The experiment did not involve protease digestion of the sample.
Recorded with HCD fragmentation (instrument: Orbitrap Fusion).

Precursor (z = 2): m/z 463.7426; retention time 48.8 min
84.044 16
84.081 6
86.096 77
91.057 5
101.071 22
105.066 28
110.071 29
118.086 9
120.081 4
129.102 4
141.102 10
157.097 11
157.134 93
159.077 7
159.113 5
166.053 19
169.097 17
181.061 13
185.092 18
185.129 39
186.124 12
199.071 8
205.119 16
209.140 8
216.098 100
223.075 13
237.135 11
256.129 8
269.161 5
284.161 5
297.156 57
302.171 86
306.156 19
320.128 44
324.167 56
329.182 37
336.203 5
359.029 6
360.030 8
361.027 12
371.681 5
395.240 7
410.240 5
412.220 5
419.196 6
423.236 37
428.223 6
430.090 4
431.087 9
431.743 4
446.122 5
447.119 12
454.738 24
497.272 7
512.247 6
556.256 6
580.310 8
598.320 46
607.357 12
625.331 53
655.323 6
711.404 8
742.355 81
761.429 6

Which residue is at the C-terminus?
Methionine, symbol M.

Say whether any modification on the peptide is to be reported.
Yes. To report: oxidation on M9.

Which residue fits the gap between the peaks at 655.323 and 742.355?
The difference is 87.032, which corresponds to serine (S), residue mass 87.032.

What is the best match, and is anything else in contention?
ALSVHVPGM(ox) (very strong)

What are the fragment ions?
166.053 (y(1)), 223.075 (y(2)), 320.128 (y(3)), 419.196 (y(4)), 556.256 (y(5)), 655.323 (y(6)), 742.355 (y(7)), 371.681 (y(7)²⁺), 428.223 (y(8)²⁺), 185.129 (b(2)), 607.357 (b(6)), 761.429 (b(8)), 159.077 (y(2)-CH4SO), 256.129 (y(3)-CH4SO), 157.134 (a(2)), 431.743 (p-CH4SO²⁺), 454.738 (p-H2O²⁺), 306.156 (int SVH-H2O), 324.167 (int SVH), 336.203 (int VHV), 423.236 (int SVHV), 86.096 (L/I immonium), 110.071 (H immonium)
Probably co-isolated: SQIPAQPSV/2 at m/z 463.75, with 118.086 (y(1)), 205.119 (y(2)), 216.098 (b(2)), 302.171 (y(3)), 329.182 (b(3)), 497.272 (b(5)), 598.320 (y(6)), 625.331 (b(6)), 711.404 (y(7))